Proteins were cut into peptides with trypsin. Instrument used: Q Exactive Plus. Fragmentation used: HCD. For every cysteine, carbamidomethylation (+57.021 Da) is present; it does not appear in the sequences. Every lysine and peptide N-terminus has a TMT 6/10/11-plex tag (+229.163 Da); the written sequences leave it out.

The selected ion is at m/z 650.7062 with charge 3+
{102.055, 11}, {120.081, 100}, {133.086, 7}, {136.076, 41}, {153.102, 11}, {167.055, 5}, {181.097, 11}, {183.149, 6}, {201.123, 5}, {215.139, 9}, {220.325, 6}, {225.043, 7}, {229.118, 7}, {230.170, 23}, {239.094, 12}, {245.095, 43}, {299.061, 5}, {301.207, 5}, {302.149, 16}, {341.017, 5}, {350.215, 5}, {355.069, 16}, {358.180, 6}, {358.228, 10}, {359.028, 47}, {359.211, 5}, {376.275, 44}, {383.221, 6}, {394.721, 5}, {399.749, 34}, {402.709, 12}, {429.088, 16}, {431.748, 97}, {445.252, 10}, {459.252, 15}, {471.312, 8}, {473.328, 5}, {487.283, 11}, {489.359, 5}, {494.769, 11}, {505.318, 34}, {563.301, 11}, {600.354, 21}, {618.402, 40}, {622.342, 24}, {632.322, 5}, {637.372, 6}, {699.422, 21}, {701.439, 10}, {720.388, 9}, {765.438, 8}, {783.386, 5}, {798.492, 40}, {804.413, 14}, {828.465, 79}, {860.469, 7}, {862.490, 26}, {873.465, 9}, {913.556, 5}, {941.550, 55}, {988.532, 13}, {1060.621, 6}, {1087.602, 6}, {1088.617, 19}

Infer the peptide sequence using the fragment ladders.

Precursor m/z = 650.7062, charge = 3+, neutral mass = 1949.097 Da.

Starting from water plus a proton (19.018), the y series reads from the C-terminus:
y1 376.275: +357.257 = K(+229.16)
y2 505.318: +129.043 = E
y3 618.402: +113.084 = L/I
y4 765.438: +147.036 = M(+15.99)
y5 862.490: +97.052 = P
What is left from the last y ion to MH+: 1087.61 = an unresolved gap

b ions, from the N-terminus, starting at a proton (1.007):
b1 358.228: +357.221 = Q with the terminal +229.16
b2 471.312: +113.084 = L/I
b3 600.354: +129.042 = E
b4 699.422: +99.068 = V
b5 828.465: +129.043 = E
b6 941.550: +113.085 = L/I
b7 1088.617: +147.067 = F

Spectrum assigned to QIEVELFPM[Oxidation]LEK (calc. 1949.095 Da). Caveat: nothing in these steps tells L from I.

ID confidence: 0.99
Annotation:
376.28  y1
505.32  y2
618.40  y3
765.44  y4
383.22  y4^2+
862.49  y5
431.75  y5^2+
358.23  b1
471.31  b2
600.35  b3
699.42  b4
828.47  b5
941.55  b6
1088.62  b7
701.44  y4-64
798.49  y5-64
399.75  y5-64^2+
913.56  a6
1060.62  a7
201.12  int. EV-28
229.12  int. EV
245.10  int. PM[Oxidation]
358.18  int. PM[Oxidation]L
102.06  immonium E
120.08  immonium F
230.17  whole tag